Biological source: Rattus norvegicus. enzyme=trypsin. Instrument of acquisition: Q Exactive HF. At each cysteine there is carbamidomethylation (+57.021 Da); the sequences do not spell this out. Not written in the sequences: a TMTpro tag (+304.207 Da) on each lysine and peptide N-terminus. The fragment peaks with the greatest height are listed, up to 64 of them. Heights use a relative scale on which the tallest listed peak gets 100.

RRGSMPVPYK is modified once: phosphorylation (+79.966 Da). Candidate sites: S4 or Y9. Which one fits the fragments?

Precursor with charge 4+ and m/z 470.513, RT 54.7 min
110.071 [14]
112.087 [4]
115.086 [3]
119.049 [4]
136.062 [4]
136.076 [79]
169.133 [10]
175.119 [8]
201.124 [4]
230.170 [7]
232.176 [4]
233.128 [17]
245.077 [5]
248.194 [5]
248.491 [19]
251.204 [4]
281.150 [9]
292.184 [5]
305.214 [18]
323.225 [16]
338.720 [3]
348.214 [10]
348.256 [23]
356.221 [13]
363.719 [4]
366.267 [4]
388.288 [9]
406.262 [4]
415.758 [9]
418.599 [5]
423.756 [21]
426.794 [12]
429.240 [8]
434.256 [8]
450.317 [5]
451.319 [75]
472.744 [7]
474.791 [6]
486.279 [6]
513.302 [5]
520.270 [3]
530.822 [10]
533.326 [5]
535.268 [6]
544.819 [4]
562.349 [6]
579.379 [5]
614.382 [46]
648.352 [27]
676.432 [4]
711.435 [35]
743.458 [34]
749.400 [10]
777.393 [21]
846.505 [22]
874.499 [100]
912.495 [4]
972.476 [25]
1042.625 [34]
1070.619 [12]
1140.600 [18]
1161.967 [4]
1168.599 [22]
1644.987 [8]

Answer: S4 (RRGS[Phospho]MPVPYK). S4 accounts for y2 at 614.382, y3 at 711.435 and b5 at 972.476, which Y9 cannot do.

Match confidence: very strong, 99%
Ion assignments: 112.087 imm R-NH3; 136.076 imm Y; 281.150 b4³⁺; 305.214 tag ion; 356.221 y3²⁺; 451.319 y1; 486.279 b6-H3PO4²⁺; 535.268 b6²⁺; 614.382 y2; 711.435 y3; 743.458 b4-H3PO4; 874.499 b5-H3PO4; 972.476 b5; 1070.619 b7-H3PO4; 1140.600 a7; 1168.599 b7